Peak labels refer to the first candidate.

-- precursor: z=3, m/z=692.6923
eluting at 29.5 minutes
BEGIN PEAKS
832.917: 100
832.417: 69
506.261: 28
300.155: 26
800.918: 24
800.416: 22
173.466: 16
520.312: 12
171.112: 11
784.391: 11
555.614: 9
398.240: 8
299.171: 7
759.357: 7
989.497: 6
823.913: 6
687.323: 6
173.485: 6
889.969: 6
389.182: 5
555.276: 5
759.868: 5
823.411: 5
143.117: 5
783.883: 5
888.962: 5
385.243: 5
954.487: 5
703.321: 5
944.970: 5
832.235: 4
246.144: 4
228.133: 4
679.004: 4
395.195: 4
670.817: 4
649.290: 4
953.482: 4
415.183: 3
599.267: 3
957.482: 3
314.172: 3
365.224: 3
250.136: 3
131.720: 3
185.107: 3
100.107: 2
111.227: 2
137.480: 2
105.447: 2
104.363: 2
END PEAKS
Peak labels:
mz,ion
520.312,y4
783.883,y13²⁺
832.417,y14²⁺ +P
888.962,y15²⁺ +I
953.482,y16²⁺ +E
171.112,b2 +VA
300.155,b3 +E
800.416,y14-CH4SO²⁺
823.411,y14-H2O²⁺
944.970,y16-NH3²⁺
143.117,a2
314.172,int AEI
800.918,y14-CH4SO²⁺+i
823.913,y14-H2O²⁺+i
832.917,y14²⁺+i
Shortlist:
#1 VAEIPPAVHQM[+15.9949]ETHPYLK - 0.90
Theoretical neutral mass: 2075.0510 Da
Share of listed intensity explained: 60%
Cleavages seen: 5 of 17
Protein match: Glucose 1-dehydrogenase (SJAG_02010, B6JZH0)
Position in protein: 180-197
Order not fixed by the main ion series: V1-A2, P6-H14, P15-K18

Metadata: Source species: Schizosaccharomyces japonicus. The study asks which proteins stably or transiently associate with the nuclear poly(A)-binding protein Pab2 in fission yeast Schizosaccharomyces japonicus, as part of work on Pab2's role in centromeric heterochromatin. Biotinylated proteins from a strain expressing Pab2-TurboID were compared with those from the untagged parental strain. Sample conditions: material: vegetative cells; genotype: Pab2-TurboID fusion; treatment: bait: Pab2-TurboID proximity labeling; extract: streptavidin enrichment of biotinylated proteins. The protease here was trypsin. The peptide ions were fragmented by HCD; the mass spectrometer was Orbitrap Fusion.